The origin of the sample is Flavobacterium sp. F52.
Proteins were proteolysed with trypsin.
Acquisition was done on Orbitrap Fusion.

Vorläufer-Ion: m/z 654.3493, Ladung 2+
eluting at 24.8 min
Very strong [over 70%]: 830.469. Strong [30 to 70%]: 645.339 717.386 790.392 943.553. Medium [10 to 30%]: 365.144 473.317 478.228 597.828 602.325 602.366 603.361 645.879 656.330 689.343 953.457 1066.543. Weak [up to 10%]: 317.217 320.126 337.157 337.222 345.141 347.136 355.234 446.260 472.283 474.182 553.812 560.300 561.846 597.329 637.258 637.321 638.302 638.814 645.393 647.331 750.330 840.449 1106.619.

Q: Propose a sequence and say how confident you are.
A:
1. QILYTENEIGK (0.90)

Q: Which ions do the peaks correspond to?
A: 317.217 is y3 +IGK, 446.260 is y4 +E, 560.300 is y5 +N, 689.343 is y6 +E, 790.392 is y7 +T, 953.457 is y8 +Y, 1066.543 is y9 +L, 355.234 is b3 +QIL, 337.222 is b3-H2O, 602.325 is b5-NH3, 645.339 is parent-H2O 2+, 345.141 is internal TEN, 474.182 is internal TENE

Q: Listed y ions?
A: y3, y4, y5, y6, y7, y8 and y9.